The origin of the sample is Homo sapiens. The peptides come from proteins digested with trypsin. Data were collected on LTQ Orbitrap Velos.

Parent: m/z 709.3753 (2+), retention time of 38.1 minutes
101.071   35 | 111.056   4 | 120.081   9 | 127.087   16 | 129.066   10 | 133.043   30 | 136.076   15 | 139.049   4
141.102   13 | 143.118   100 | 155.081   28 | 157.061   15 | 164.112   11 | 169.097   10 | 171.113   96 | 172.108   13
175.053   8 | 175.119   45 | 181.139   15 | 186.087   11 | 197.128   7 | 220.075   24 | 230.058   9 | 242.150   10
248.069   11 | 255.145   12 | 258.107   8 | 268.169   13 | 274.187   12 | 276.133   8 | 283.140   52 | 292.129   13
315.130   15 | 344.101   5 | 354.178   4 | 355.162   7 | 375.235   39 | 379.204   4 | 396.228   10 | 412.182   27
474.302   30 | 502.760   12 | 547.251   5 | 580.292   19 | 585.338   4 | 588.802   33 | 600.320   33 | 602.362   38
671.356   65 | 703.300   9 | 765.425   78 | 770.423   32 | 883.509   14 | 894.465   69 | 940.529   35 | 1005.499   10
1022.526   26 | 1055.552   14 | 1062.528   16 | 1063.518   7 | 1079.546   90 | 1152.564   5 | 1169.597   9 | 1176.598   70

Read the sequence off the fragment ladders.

The precursor, m/z 709.3753 with charge state 2+, has neutral mass 1416.736 Da.

y ions read from the C-terminal end; the starting point is water plus a proton (19.018):
y1 175.119: +156.101 = R
y2 274.187: +99.068 = V
y3 375.235: +101.048 = T
y4 474.302: +99.067 = V
y5 602.362: +128.060 = Q
y6 765.425: +163.063 = Y
y7 894.465: +129.040 = E
y8 1022.526: +128.061 = Q
y9 1079.546: +57.020 = G
y10 1176.598: +97.052 = P
MH+ - last y ion: 241.15 = possibly L/I + Q (order not shown)

The b series is read from the N-terminus and starts from a proton (1.007):
b2 171.113: +170.106 = possibly A + V, or G + L/I (order not shown)
b3 242.150: +71.037 = A
b5 396.228: +154.078 = possibly G + P (order not shown)

From these steps alone: <170.106>APGQEYQVTVR.

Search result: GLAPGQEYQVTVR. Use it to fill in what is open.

- GL: calculated 170.106, observed 170.106
Total: 1416.736 Da calculated, 1416.736 Da from the precursor.

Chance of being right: 99%
Peak identities: 175.119 y1 | 274.187 y2 | 375.235 y3 | 474.302 y4 | 602.362 y5 | 765.425 y6 | 894.465 y7 | 1022.526 y8 | 1079.546 y9 | 1176.598 y10 | 588.802 y10^2 | 171.113 b2 | 242.150 b3 | 396.228 b5 | 585.338 y5-NH3 | 1005.499 y8-NH3 | 502.760 y8-H2O^2 | 1062.528 y9-NH3 | 580.292 y10-NH3^2 | 143.118 a2 | 127.087 PG-CO internal | 141.102 AP-CO internal | 155.081 PG internal | 169.097 AP internal | 186.087 GQ internal | 258.107 QE internal | 283.140 PGQ internal | 292.129 YQ internal | 315.130 GQE internal | 354.178 APGQ internal | 412.182 PGQE internal | 703.300 PGQEYQ internal | 101.071 immonium Q | 136.076 immonium Y